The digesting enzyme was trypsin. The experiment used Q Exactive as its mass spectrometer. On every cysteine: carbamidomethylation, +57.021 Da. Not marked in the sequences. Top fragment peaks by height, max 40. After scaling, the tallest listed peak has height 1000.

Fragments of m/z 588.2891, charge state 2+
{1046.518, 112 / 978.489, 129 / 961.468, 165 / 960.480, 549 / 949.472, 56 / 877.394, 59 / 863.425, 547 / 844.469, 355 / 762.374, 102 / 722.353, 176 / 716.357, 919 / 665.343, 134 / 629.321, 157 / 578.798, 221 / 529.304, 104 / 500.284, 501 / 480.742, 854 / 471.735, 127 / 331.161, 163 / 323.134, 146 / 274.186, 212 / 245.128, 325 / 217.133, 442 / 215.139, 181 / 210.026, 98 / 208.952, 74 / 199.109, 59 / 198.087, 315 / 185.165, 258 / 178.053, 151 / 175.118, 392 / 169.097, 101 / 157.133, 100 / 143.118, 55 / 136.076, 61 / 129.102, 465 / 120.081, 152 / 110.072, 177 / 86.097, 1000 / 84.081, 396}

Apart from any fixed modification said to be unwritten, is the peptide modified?
No, none.

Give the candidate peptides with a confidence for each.
GSAPFSEPEVR
Posterior probability: 99%
Close rivals: none close

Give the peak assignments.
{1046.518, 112 ? / 978.489, 129 ? / 961.468, 165 ? / 960.480, 549 y8 / 949.472, 56 ? / 877.394, 59 ? / 863.425, 547 y7 / 844.469, 355 ? / 762.374, 102 ? / 722.353, 176 ? / 716.357, 919 y6 / 665.343, 134 ? / 629.321, 157 y5 / 578.798, 221 ? / 529.304, 104 ? / 500.284, 501 y4 / 480.742, 854 y8(2+) / 471.735, 127 y8-18(2+) / 331.161, 163 ? / 323.134, 146 ? / 274.186, 212 y2 / 245.128, 325 internal PF / 217.133, 442 internal PF-28 / 215.139, 181 ? / 210.026, 98 ? / 208.952, 74 ? / 199.109, 59 ? / 198.087, 315 b3-18 / 185.165, 258 ? / 178.053, 151 ? / 175.118, 392 y1 / 169.097, 101 internal AP / 157.133, 100 ? / 143.118, 55 ? / 136.076, 61 ? / 129.102, 465 ? / 120.081, 152 imm F / 110.072, 177 ? / 86.097, 1000 ? / 84.081, 396 ?}

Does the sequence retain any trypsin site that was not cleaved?
No missed sites.

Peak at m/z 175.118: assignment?
The ion observed at m/z 175.118 is y1. It represents the last residue (R), charge 1+.

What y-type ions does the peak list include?
y1, y2, y4, y5, y6, y7 and y8.